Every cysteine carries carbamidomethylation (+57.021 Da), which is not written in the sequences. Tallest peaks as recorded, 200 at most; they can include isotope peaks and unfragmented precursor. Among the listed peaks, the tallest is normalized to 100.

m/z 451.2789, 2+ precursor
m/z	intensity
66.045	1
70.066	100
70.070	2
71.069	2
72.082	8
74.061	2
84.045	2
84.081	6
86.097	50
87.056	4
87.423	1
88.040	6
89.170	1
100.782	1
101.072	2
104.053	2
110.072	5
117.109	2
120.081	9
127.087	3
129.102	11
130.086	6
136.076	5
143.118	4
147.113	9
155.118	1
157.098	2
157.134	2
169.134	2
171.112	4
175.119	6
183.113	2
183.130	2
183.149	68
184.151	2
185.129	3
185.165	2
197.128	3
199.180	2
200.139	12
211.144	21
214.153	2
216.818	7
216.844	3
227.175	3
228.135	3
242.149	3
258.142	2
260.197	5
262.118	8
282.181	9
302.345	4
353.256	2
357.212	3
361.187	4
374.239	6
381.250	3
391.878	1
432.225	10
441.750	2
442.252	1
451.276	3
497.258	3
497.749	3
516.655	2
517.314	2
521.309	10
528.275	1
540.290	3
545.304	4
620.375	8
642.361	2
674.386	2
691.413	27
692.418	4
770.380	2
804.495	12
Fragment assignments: 147.113 y1 +K, 260.197 y2 +I, 374.239 y3 +N, 521.309 y4 +F, 620.375 y5 +V, 691.413 y6 +A, 804.495 y7 +L, 211.144 b2 +PL, 282.181 b3 +A, 381.250 b4 +V, 642.361 b6 +FN, 129.102 y1-18, 130.086 y1-17, 357.212 y3-17, 674.386 y6-17, 183.149 a2, 353.256 a4, 451.276 p^2+, 143.118 int. AV-28, 157.134 int. LA-28, 171.112 int. AV, 185.129 int. LA, 200.139 int. NI-28, 228.135 int. NI, 262.118 int. FN, 361.187 int. VFN, 432.225 int. AVFN, 70.066 imm(P), 72.082 imm(V), 84.081 imm(K-17), 86.097 imm(L/I), 87.056 imm(N), 120.081 imm(F), 71.069 imm(P) isotope, 184.151 a2 isotope, 692.418 y6 isotope
ID: PLAVFNIK
Certainty: 99%
Mods: none | Mass error: -0.0 ppm | Protein's organism: Giardia duodenalis | Observed mass: 900.543 Da

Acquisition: The specimen is from Giardia duodenalis assemblage B. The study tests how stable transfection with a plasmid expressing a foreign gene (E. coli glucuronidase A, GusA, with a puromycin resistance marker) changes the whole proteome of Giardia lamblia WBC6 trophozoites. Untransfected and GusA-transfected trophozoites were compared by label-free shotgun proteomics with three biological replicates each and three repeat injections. Digestion enzyme: trypsin. The fragmentation method was HCD, and the measurements were made on Q Exactive HF.